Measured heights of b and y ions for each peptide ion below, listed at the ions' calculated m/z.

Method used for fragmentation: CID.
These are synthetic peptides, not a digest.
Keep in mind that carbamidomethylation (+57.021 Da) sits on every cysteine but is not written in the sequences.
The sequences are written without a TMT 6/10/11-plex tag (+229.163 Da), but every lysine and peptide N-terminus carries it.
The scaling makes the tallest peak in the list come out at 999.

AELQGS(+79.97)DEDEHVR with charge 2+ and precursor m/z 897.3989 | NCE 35
274.1874 50 y2
301.2073 80 b1
411.2463 250 y3
430.2499 190 b2
450.1963 30 y7^2+
540.2889 999 y4
543.3340 160 b3
562.2062 20 y9^2+
626.2355 40 y10^2+
655.3158 340 y5
671.3926 340 b4
728.4140 150 b5
747.2988 100 y12^2+
760.8088 70 b11^2+
784.3584 839 y6
810.3430 180 b12^2+
1010.4393 300 b7
1066.3837 100 y8
1123.4052 100 y9
1139.4819 100 b8
1254.5089 440 b9
1364.5479 60 y11
1383.5514 140 b10
1520.6104 60 b11
1619.6788 100 b12

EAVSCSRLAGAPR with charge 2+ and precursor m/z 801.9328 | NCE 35
272.1717 60 y2
343.2088 20 y3
359.2128 110 b1
400.2303 50 y4
430.2499 110 b2
471.2674 60 y5
510.2607 20 b7^2+
529.3184 200 b3
537.7773 30 y10^2+
566.8027 40 b8^2+
584.3515 140 y6
587.3115 30 y11^2+
602.3213 80 b9^2+
616.3503 100 b4
622.8300 999 y12^2+
630.8320 70 b10^2+
666.3506 220 b11^2+
714.8770 250 b12^2+
740.4526 70 y7
776.3810 90 b5
827.4846 40 y8
863.4130 40 b6
987.5153 60 y9
1019.5142 110 b7
1074.5472 60 y10
1132.5983 30 b8
1173.6157 30 y11
1203.6354 40 b9
1244.6528 40 y12
1260.6567 40 b10
1331.6938 130 b11
1428.7467 140 b12

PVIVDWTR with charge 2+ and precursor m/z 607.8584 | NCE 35
175.1190 30 y1
426.2914 90 b2
444.7505 30 y7^2+
462.2459 869 y3
539.3754 130 b3
577.2729 30 y4
638.4438 90 b4
676.3413 40 y5
753.4708 999 b5
789.4254 60 y6
888.4938 30 y7
939.5501 40 b6
1040.5978 60 b7

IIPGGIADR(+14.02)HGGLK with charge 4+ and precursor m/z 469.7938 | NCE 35
245.1835 10 y2^2+
304.1977 110 y6^3+
343.2543 30 b1
366.2190 110 y8^3+
370.7345 10 y5^2+
376.2757 110 y1
403.9137 90 y9^3+
422.9208 140 y10^3+
425.2574 30 b10^3+
441.9280 10 y11^3+
444.2646 50 b11^3+
455.7928 60 y6^2+
456.3383 240 b2
463.2718 40 b12^3+
489.3598 20 y2
500.9665 50 b13^3+
513.3063 130 y7^2+
546.3813 20 y3
548.8249 999 y8^2+
568.8531 30 b9^2+
603.4027 30 y4
605.3669 80 y9^2+
610.4125 60 b4
633.8776 40 y10^2+
637.3826 80 b10^2+
662.3884 200 y11^2+
667.4340 300 b5
694.4040 10 b12^2+
710.9147 20 y12^2+
780.5181 40 b6
966.5822 20 b8

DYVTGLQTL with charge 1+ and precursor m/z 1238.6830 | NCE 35
345.1971 20 b1
508.2605 200 b2
607.3289 370 b3
632.3614 10 y6
708.3766 250 b4
765.3980 430 b5
878.4821 789 b6
894.4931 30 y8
1006.5406 999 b7
1107.5884 519 b8

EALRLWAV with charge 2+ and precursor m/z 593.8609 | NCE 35
189.1234 51 y2
322.6976 26 y5^2+
350.2212 871 b4^2+
359.2128 359 b1
375.2027 38 y3
406.7632 205 b5^2+
430.2499 230 b2
488.2867 38 y4
499.8029 999 b6^2+
535.3214 922 b7^2+
543.3340 448 b3
644.3879 90 y5
699.4351 90 b4
757.4719 154 y6
812.5192 64 b5
828.5090 551 y7
998.5984 64 b6
1069.6356 38 b7